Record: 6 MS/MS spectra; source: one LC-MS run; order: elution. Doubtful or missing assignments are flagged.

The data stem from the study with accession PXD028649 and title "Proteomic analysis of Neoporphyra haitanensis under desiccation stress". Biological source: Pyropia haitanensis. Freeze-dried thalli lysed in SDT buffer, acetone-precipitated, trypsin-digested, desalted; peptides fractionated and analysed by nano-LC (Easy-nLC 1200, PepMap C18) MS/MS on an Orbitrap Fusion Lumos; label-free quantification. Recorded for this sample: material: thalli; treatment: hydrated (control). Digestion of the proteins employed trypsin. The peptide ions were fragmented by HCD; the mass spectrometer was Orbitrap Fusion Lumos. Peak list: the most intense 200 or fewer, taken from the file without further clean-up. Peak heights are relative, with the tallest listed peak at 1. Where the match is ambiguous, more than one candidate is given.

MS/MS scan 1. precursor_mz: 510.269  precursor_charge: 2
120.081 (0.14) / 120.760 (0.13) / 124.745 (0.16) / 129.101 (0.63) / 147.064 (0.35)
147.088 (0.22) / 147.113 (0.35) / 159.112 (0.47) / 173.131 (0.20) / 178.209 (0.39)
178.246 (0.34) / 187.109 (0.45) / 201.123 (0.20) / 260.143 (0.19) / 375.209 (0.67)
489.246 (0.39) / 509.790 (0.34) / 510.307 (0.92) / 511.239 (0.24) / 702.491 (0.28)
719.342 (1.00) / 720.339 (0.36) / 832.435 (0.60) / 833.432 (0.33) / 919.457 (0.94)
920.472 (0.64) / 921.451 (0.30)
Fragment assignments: 147.113 is y(1) | 375.209 is y(3) | 489.246 is y(4) | 719.342 is y(6) | 832.435 is y(7) | 919.457 is y(8) | 187.109 is b(2) | 129.101 is y(1)-H2O | 260.143 is y(2)-H2O | 159.112 is a(2) | 173.131 is int(SL-CO) | 201.123 is int(SL) | 720.339 is y(6) M+1 | 833.432 is y(7) M+1
Leading candidate: VSLTENPMK as its M+1 isotope
Certainty: 99%
PTMs: none
Chemical formula: C43H75N11O15S
Calculated mass: 1017.5165 Da
Share of listed intensity explained: 60%

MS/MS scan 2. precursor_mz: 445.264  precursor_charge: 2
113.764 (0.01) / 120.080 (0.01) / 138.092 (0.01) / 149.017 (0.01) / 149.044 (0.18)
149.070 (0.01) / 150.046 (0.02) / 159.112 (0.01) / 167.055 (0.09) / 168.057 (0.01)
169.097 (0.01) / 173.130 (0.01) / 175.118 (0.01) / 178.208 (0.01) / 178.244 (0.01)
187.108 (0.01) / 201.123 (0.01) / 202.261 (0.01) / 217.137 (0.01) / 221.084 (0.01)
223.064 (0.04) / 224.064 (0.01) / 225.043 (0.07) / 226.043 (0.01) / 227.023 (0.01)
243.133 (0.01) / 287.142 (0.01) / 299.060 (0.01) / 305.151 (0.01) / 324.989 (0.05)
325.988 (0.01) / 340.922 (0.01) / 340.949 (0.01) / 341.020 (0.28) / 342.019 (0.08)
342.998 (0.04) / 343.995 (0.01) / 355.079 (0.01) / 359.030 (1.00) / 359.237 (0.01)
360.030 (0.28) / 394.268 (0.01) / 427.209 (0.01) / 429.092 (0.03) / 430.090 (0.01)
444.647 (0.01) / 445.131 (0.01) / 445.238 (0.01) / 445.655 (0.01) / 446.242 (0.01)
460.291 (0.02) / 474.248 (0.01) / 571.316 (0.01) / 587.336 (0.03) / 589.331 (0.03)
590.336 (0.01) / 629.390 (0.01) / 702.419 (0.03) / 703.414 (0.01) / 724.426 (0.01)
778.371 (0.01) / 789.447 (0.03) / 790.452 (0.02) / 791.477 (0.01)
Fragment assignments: 175.118 is y(1) | 359.237 is y(3) | 460.291 is y(4) | 589.331 is y(5) | 702.419 is y(6) | 789.447 is y(7) | 187.108 is b(2) | 571.316 is y(5)-H2O | 169.097 is b(2)-H2O | 159.112 is a(2) | 590.336 is y(5) M+1 | 790.452 is y(7) M+1
Leading candidate: VSLETIAR as its M+1 isotope
Certainty: 90%
PTMs: none
Chemical formula: C38H69N11O13
Calculated mass: 887.5076 Da
Share of listed intensity explained: 8%

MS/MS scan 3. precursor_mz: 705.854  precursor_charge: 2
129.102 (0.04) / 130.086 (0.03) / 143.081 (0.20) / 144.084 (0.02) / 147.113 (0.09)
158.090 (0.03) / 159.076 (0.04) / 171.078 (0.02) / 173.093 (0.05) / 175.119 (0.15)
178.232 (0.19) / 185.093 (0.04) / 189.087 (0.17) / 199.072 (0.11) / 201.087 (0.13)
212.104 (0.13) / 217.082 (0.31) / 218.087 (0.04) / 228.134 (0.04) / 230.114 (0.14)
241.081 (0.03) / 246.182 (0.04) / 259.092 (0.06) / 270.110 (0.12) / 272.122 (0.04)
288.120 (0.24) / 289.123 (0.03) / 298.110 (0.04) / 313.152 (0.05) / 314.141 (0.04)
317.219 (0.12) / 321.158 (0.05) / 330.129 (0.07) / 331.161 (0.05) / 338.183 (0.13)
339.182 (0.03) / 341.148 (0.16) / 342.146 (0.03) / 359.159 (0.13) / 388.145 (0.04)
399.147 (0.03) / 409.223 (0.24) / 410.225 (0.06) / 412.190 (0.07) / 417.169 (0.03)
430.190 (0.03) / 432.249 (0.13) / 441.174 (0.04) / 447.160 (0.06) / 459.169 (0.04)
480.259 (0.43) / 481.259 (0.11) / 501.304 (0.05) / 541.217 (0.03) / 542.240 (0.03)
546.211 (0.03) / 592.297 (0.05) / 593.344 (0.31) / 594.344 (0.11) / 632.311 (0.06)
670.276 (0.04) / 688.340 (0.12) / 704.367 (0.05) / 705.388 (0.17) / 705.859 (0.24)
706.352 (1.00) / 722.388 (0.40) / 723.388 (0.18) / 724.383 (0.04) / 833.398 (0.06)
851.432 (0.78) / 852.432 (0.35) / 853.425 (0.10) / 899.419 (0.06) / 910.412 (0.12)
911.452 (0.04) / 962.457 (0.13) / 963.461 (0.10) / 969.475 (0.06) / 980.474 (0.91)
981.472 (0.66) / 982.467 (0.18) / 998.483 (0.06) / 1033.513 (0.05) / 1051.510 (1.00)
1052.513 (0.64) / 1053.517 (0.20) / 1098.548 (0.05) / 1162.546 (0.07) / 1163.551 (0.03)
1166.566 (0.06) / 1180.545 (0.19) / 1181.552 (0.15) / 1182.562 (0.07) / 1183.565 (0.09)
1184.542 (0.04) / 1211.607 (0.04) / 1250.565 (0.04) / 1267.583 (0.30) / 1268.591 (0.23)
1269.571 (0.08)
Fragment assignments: 147.113 is y(1) | 246.182 is y(2) | 501.304 is y(5) | 899.419 is y(8) | 998.483 is y(9) | 1183.565 is y(11) | 592.297 is y(11)++ | 228.134 is b(2) | 910.412 is b(8) | 129.102 is y(1)-H2O | 130.086 is y(1)-NH3 | 980.474 is y(9)-H2O | 1166.566 is y(11)-NH3 | 981.472 is y(9)-H2O M+1
Leading candidate: LNGQVFNDAPSVK and a sodium ion in place of a proton (+21.982 Da), position not fixed by the fragments
Certainty: 90%

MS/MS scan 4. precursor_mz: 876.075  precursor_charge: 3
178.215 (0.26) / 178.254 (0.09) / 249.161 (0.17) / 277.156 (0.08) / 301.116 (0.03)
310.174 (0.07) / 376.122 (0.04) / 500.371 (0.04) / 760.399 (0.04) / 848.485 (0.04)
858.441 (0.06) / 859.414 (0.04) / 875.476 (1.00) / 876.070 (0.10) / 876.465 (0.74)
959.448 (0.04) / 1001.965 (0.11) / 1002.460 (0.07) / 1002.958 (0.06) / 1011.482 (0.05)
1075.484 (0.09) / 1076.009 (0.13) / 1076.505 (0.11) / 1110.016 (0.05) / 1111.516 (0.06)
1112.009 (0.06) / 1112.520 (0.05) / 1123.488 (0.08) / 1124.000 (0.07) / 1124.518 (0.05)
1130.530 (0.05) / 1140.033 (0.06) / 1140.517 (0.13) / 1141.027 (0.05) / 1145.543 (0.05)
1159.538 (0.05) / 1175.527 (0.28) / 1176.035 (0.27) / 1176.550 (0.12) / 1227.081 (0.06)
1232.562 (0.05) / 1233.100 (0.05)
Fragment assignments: 310.174 is y(2) | 1130.530 is y(10) | 1001.965 is y(18)++ | 1075.484 is y(19)++ | 1140.033 is y(20)++ | 1175.527 is y(21)++ | 277.156 is b(2) | 1123.488 is b(20)++ | 249.161 is a(2) | 876.070 is prec+++ | 1002.460 is y(18)++ M+1 | 1002.958 is y(18)++ M+2 | 1176.035 is y(21)++ M+1
Leading candidate: YLAEFSAEADRQDAAQQSLEAYK, carrying a sodium ion in place of a proton (+21.982 Da) at an undetermined site
Certainty: 40%

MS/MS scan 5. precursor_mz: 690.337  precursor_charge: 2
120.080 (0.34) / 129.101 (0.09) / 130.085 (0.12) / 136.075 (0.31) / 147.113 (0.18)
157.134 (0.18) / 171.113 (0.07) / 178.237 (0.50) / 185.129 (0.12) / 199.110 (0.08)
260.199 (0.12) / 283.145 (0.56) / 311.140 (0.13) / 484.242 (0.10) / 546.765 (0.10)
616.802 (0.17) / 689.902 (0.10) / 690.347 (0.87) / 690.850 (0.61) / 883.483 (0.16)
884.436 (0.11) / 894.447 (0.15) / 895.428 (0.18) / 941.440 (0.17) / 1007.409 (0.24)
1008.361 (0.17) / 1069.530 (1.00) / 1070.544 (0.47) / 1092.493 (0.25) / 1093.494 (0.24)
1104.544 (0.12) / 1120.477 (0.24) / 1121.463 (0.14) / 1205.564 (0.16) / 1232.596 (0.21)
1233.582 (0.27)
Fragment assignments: 147.113 is y(1) | 260.199 is y(2) | 1069.530 is y(9) | 1232.596 is y(10) | 616.802 is y(10)++ | 311.140 is b(2) | 1007.409 is b(8) | 1120.477 is b(9) | 1233.582 is b(10) | 129.101 is y(1)-H2O | 130.085 is y(1)-NH3 | 283.145 is a(2) | 1205.564 is a(10) | 120.080 is Imm-F | 136.075 is Imm-Y
Leading candidate: FYGEMTQQLLK, carrying a sodium ion in place of a proton (+21.982 Da) at an undetermined site
Certainty: 90%

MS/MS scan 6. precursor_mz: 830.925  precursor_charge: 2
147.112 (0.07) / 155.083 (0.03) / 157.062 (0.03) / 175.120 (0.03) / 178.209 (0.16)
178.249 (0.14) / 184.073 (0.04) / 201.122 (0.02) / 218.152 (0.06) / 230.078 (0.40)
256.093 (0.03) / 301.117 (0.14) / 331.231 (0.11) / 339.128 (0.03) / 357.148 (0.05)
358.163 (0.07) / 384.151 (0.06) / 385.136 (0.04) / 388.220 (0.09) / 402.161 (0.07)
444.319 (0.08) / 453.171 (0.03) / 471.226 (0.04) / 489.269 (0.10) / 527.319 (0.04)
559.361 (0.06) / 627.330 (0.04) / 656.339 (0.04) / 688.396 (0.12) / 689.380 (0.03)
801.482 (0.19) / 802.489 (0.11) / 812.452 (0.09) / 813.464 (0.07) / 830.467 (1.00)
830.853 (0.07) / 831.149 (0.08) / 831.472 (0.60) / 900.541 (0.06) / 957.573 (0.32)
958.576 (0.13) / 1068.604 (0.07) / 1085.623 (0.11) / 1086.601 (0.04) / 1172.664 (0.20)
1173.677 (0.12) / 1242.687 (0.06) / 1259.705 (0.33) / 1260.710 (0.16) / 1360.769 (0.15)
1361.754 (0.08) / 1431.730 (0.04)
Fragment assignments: 147.112 is y(1) | 218.152 is y(2) | 331.231 is y(3) | 444.319 is y(4) | 688.396 is y(6) | 801.482 is y(7) | 900.541 is y(8) | 957.573 is y(9) | 1085.623 is y(10) | 1172.664 is y(11) | 1259.705 is y(12) | 230.078 is b(2) | 301.117 is b(3) | 402.161 is b(4) | 201.122 is y(2)-NH3 | 1068.604 is y(10)-NH3 | 1242.687 is y(12)-NH3 | 384.151 is b(4)-H2O | 385.136 is b(4)-NH3 | 358.163 is int(LED) | 802.489 is y(7) M+1 | 958.576 is y(9) M+1 | 1173.677 is y(11) M+1 | 1260.710 is y(12) M+1
Leading candidate: NN(+0.98)ATSSQGVLEDILAK
Certainty: 75%
Close rivals: N(+0.98)NATSSQGVLEDILAK, probability 25%
The doubt is over which residue is modified.